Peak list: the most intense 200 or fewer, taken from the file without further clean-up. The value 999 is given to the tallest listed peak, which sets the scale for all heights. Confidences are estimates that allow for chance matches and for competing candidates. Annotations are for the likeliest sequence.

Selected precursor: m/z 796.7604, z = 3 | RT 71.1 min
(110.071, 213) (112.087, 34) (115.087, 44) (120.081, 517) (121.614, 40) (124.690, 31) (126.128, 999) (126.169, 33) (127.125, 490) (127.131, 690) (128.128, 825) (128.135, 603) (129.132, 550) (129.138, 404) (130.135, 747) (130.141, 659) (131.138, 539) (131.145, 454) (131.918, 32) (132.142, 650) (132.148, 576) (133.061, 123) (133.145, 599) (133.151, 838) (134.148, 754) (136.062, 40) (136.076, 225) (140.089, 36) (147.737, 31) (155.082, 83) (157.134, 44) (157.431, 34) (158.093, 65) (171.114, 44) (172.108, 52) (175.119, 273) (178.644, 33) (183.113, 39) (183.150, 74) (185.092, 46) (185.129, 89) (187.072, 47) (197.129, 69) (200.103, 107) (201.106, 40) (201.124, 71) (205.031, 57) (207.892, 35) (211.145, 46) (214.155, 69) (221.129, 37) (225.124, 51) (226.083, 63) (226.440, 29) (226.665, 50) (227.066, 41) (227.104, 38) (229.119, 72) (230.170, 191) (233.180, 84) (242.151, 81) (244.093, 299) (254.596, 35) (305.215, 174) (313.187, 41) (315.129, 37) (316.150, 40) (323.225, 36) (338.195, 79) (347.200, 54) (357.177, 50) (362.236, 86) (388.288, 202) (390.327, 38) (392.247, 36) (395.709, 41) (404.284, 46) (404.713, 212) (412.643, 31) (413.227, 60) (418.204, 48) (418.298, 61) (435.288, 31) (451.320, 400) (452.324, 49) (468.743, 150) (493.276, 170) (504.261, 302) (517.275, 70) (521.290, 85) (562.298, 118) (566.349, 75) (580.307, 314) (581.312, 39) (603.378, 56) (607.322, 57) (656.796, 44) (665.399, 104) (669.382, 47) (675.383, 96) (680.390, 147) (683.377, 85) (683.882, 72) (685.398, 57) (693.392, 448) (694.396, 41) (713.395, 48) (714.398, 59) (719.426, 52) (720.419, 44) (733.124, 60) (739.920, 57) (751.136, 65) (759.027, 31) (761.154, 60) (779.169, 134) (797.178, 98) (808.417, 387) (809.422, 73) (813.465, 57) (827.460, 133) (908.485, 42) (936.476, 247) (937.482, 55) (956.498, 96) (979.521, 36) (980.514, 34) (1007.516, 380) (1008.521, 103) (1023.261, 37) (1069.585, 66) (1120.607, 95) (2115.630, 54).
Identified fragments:
- 451.320: y1
- 566.349: y2
- 680.390: y3
- 827.460: y4
- 956.498: y5
- 1069.585: y6
- 362.236: b1
- 493.276: b2
- 580.307: b3
- 693.392: b4
- 808.417: b5
- 936.476: b6
- 1007.516: b7
- 1120.607: b8
- 562.298: b3-H2O
- 675.383: b4-H2O
- 665.399: a4
- 908.485: a6
- 979.521: a7
- 313.187: int QAL
- 315.129: int DQA
- 316.150: int SID
- 357.177: int IDQ
- 120.081: imm(F)
- 305.215: whole tag
- 126.128: reporter ion
- 127.125: reporter ion
- 127.131: reporter ion
- 128.128: reporter ion
- 128.135: reporter ion
- 129.132: reporter ion
- 129.138: reporter ion
- 130.135: reporter ion
- 130.141: reporter ion
- 131.138: reporter ion
- 131.145: reporter ion
- 132.142: reporter ion
- 132.148: reporter ion
- 133.145: reporter ion
- 133.151: reporter ion
- 134.148: reporter ion
- 452.324: y1 iso1
- 581.312: b3 iso1
- 694.396: b4 iso1
- 809.422: b5 iso1
- 937.482: b6 iso1
- 1008.521: b7 iso1
Ranked matches: {"[+304.2071]-GMSIDQALAQLEFNDK[+304.2071]": "confident, 99%"}
Chemical formula: C92[13C]14H172N22[15N]4O33S; Cleavages seen: 14 of 15; Protein: Large ribosomal subunit protein uL22m (MRPL22, Q9NWU5); Protein positions: 90-105; Observed mass: 2387.259 Da

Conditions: The sample material stems from Homo sapiens. LNCaP nuclear lysates treated with RNA ligands; SPROX, TPP or triple helix pulldown; iFASP digestion, TMT 16-plex labelling, offline C18 cleanup; LC-MS/MS on Orbitrap Exploris 480. The proteins were cleaved with trypsin. Acquired on Orbitrap Exploris 480 with HCD.